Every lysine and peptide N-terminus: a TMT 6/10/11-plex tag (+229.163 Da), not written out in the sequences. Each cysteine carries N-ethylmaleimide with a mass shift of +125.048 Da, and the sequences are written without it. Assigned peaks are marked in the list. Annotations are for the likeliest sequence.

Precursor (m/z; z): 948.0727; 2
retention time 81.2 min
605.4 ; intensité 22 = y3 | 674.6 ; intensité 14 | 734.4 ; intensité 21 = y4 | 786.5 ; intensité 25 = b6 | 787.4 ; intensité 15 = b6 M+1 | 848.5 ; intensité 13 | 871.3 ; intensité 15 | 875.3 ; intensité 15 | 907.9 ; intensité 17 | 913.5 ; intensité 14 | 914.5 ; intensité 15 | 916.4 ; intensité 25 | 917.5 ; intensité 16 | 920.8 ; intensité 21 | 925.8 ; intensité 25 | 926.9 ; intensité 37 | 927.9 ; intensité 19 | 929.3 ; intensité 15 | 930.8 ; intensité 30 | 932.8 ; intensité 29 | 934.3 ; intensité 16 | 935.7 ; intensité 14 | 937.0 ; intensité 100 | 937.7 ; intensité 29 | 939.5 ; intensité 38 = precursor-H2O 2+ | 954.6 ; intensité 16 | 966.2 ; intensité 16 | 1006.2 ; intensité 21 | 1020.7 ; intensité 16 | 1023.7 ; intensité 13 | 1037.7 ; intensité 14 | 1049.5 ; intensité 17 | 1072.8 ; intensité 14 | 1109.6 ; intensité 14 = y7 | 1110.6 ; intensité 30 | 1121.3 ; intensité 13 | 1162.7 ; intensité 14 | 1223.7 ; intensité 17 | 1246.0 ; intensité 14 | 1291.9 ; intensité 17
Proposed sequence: TATGLLYVIETQK [probable, 90%]
Molecular formula: C81[13C]8H149N17[15N]2O25 | Cleavages seen: 3 of 12 | Protein: Intermembrane lipid transfer protein VPS13A (Vps13a, Q5H8C4) | Residues: 629-641 | Precursor neutral mass: 1894.131 Da | Stretches of unproven order: T1-L6, Y7-I9, T11-K13

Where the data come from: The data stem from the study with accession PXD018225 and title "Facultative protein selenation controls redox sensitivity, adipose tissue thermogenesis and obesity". Organism(s): Mus musculus. Protease for the digest: trypsin. Fragmentation by CID; spectra measured on LTQ Orbitrap Velos. Expect fragment mass errors of up to 0.5 m/z.